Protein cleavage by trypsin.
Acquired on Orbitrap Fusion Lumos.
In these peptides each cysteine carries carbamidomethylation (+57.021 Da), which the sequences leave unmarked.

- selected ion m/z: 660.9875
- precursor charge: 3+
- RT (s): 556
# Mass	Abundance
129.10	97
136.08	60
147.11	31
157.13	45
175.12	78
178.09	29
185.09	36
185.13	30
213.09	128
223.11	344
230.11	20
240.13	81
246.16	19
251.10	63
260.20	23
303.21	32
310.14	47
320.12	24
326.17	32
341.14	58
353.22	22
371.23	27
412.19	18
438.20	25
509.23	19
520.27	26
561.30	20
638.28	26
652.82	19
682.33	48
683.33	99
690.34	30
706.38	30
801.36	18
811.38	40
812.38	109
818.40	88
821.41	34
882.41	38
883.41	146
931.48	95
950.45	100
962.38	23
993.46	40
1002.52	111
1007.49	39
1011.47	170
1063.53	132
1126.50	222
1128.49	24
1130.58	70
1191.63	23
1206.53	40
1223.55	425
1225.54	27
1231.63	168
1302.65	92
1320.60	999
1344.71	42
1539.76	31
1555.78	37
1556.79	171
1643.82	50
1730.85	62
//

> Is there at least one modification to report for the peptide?
No modification to report.

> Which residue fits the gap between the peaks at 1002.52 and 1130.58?
With a residue mass of 128.06, glutamine (Q) matches the gap of 128.06.

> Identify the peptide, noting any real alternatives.
SYSSPDITQAIQEEEKR - 0.99

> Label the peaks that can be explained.
175.12 [y1] | 303.21 [y2] | 561.30 [y4] | 690.34 [y5] | 818.40 [y6] | 931.48 [y7] | 1002.52 [y8] | 1130.58 [y9] | 1231.63 [y10] | 1344.71 [y11] | 1556.79 [y13] | 1643.82 [y14] | 1730.85 [y15] | 251.10 [b2] | 1539.76 [y13-NH3] | 320.12 [b3-H2O] | 223.11 [a2] | 310.14 [a3] | 326.17 [int. PDI] | 136.08 [imm Y]

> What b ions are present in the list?
b2.

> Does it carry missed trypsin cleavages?
Count: 1. Location: after K16.